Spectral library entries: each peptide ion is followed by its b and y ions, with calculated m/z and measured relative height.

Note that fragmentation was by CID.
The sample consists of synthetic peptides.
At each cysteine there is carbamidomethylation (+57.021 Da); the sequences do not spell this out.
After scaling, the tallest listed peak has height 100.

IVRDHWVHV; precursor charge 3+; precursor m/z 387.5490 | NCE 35
• 118.086=5 y1+
• 128.076=1 y2++
• 185.134=6 b3++
• 213.160=3 b2+
• 242.648=1 b4++
• 255.145=14 y2+
• 270.650=7 y4++
• 311.177=41 b5++
• 339.180=42 y5++
• 354.214=18 y3+
• 369.261=5 b3+
• 404.217=14 b6++
• 453.751=9 b7++
• 474.744=19 y7++
• 484.288=13 b4+
• 522.280=100 b8++
• 524.278=49 y8++
• 540.293=26 y4+
• 621.347=11 b5+
• 677.352=1 y5+
• 792.379=1 y6+
• 807.426=1 b6+
• 906.494=10 b7+

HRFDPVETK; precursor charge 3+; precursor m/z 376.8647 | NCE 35
• 147.113=1 y1+
• 147.587=1 b2++
• 189.105=1 y3++
• 221.121=1 b3++
• 248.160=15 y2+
• 278.635=100 b4++
• 287.166=2 y5++
• 294.167=1 b2+
• 327.161=4 b5++
• 344.679=1 y6++
• 418.213=1 y7++
• 441.217=43 b7++
• 441.236=43 b3+
• 476.271=1 y4+
• 491.741=3 b8++
• 496.264=1 y8++
• 556.263=5 b4+
• 573.324=33 y5+
• 653.315=1 b5+
• 688.351=1 y6+
• 752.384=1 b6+
• 835.420=1 y7+
• 881.426=1 b7+

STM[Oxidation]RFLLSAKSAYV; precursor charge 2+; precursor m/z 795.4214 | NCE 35
• 281.150=6 y2+
• 336.122=1 b3+
• 352.187=1 y3+
• 363.195=1 y7++
• 433.234=2 b7++
• 439.219=3 y4+
• 476.279=1 y9++
• 492.223=4 b4+
• 512.268=1 b9++
• 567.314=18 y5+
• 576.316=5 b10++
• 619.832=34 b11++
• 627.864=1 y11++
• 638.351=12 y6+
• 639.292=12 b5+
• 655.350=40 b12++
• 701.382=4 y12++
• 725.383=27 y7+
• 736.882=42 b13++
• 752.376=46 b6+
• 838.467=13 y8+
• 865.460=100 b7+
• 951.551=3 y9+
• 952.492=33 b8+
• 1023.529=90 b9+
• 1098.619=2 y10+
• 1151.624=33 b10+
• 1238.656=2 b11+
• 1254.720=1 y11+
• 1309.693=4 b12+
• 1401.756=1 y12+

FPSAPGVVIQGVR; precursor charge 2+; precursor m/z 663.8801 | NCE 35
• 245.128=4 b2+
• 274.187=1 y2+
• 331.209=2 y3+
• 332.160=3 b3+
• 336.214=1 y6++
• 403.198=12 b4+
• 459.267=4 y4+
• 462.785=20 y9++
• 498.303=4 y10++
• 500.250=1 b5+
• 541.819=1 y11++
• 557.272=1 b6+
• 572.352=7 y5+
• 590.346=21 y12++
• 656.340=4 b7+
• 671.420=12 y6+
• 755.409=2 b8+
• 770.488=3 y7+
• 827.510=7 y8+
• 868.493=1 b9+
• 924.562=100 y9+
• 995.600=6 y10+
• 996.551=3 b10+
• 1053.573=1 b11+
• 1082.632=15 y11+
• 1152.641=1 b12+
• 1179.684=1 y12+

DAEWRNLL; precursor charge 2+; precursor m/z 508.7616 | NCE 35
• 187.071=10 b2+
• 245.186=5 y2+
• 258.169=1 y4++
• 316.114=17 b3+
• 329.651=1 b5++
• 351.208=1 y5++
• 359.229=3 y3+
• 415.730=14 y6++
• 443.214=100 b7++
• 451.248=2 y7++
• 502.193=1 b4+
• 515.330=16 y4+
• 658.294=9 b5+
• 701.409=43 y5+
• 772.337=13 b6+
• 830.452=14 y6+
• 885.421=36 b7+
• 901.489=1 y7+

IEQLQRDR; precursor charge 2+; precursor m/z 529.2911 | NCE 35
• 175.119=37 y1+
• 243.134=54 b2+
• 287.656=1 y4++
• 290.146=5 y2+
• 344.198=4 y5++
• 371.193=14 b3+
• 384.722=21 b6++
• 408.228=94 y6++
• 442.235=6 b7++
• 446.247=3 y3+
• 472.749=18 y7++
• 484.277=11 b4+
• 574.306=5 y4+
• 612.335=2 b5+
• 687.390=9 y5+
• 768.436=5 b6+
• 815.448=12 y6+
• 883.463=100 b7+
• 944.491=5 y7+